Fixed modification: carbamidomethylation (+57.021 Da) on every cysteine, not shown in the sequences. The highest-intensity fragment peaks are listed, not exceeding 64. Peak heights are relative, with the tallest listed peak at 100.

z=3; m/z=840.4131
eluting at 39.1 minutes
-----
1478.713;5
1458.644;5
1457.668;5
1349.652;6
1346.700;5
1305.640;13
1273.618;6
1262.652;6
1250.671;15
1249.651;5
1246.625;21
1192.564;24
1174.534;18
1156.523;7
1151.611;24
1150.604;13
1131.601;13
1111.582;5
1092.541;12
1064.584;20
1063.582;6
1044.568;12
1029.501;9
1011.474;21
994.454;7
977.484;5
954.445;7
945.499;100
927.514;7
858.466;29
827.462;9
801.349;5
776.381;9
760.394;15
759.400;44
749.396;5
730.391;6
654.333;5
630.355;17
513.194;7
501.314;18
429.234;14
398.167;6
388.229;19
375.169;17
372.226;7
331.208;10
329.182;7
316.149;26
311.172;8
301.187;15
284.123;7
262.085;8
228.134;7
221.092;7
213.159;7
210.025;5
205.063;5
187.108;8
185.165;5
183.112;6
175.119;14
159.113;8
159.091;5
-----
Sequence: LSQPNADDLGYVDSVSVEEIGGVR
Probability: 99%
Mods: none
Monoisotopic mass: 2518.2187 Da
Matched intensity: 59%
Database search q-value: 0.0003
Identified fragments:
int SV-28: 159.11
y1: 175.12
b2-18: 183.11
int SV: 187.11
int GY: 221.09
int IGG: 228.13
a3: 301.19
b3-18: 311.17
int SVE: 316.15
b3: 329.18
y3: 331.21
y4: 388.23
int PNAD: 398.17
y5: 501.31
int PNADD: 513.19
y6: 630.36
y7: 759.40
y8: 858.47
y9: 945.50
b9: 954.45
b10-17: 994.45
b10: 1011.47
y10: 1044.57
y11: 1131.60
b11-18: 1156.52
b11: 1174.53
y12: 1246.63
b14-17: 1458.64

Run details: The sample analysed here came from Nicotiana benthamiana. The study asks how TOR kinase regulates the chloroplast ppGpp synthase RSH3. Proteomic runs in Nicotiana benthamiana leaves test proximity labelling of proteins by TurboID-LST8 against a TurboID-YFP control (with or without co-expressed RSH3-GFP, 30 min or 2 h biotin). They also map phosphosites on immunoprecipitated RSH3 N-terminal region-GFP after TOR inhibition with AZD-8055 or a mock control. Recorded for this sample: material: leaf; treatment: biotin labelling; time: 30 min; extract: streptavidin enrichment of biotinylated proteins. The protease used was trypsin. Spectra were recorded on Q Exactive using HCD fragmentation.